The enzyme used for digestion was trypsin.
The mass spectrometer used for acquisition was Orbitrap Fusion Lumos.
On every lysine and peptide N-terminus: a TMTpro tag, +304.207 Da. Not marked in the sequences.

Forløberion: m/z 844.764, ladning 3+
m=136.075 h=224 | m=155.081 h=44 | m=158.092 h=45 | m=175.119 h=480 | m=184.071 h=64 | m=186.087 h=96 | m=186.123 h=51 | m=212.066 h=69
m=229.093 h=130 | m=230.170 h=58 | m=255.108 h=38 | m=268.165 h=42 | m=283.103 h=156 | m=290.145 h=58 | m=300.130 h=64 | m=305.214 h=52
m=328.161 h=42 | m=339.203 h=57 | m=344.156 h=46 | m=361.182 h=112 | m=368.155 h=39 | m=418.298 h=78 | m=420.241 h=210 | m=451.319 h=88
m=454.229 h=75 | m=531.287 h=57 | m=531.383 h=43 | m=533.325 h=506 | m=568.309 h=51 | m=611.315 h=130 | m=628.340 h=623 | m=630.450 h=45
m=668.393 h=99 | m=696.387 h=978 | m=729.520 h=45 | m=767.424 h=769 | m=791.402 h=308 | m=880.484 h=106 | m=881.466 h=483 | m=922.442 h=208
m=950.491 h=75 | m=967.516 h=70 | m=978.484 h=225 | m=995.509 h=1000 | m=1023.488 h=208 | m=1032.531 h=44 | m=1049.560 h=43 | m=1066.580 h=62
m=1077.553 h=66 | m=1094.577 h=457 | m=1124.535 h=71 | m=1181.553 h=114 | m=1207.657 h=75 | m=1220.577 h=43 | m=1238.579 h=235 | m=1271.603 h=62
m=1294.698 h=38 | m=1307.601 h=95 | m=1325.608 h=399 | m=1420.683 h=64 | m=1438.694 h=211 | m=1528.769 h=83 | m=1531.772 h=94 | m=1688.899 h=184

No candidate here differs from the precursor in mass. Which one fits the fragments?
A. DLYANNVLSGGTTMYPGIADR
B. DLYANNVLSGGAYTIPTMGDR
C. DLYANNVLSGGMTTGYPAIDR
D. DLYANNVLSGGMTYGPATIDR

Selected: A, DLYANNVLSGGTTMYPGIADR. b and y ions with a match: 22 for A, 16 for B, 17 for C and 16 for D.

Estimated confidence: 0.99
Fragment ions: 175.119 = y1; 290.145 = y2; 361.182 = y3; 531.287 = y5; 628.340 = y6; 791.402 = y7; 922.442 = y8; 1023.488 = y9; 1124.535 = y10; 1181.553 = y11; 1238.579 = y12; 1325.608 = y13; 1438.694 = y14; 420.241 = b1; 533.325 = b2; 696.387 = b3; 767.424 = b4; 881.466 = b5; 995.509 = b6; 1094.577 = b7; 1207.657 = b8; 1294.698 = b9; 158.092 = y1-NH3; 344.156 = y3-NH3; 611.315 = y6-NH3; 1220.577 = y12-H2O; 1307.601 = y13-H2O; 1420.683 = y14-H2O; 978.484 = b6-NH3; 1077.553 = b7-NH3; 668.393 = a3; 967.516 = a6; 1066.580 = a7; 155.081 = PG internal; 186.087 = AN internal; 229.093 = NN internal; 268.165 = PGI internal; 300.130 = ANN internal; 328.161 = NNV internal; 339.203 = PGIA internal; 454.229 = PGIAD internal; 136.075 = imm(Y); 305.214 = cleaved tag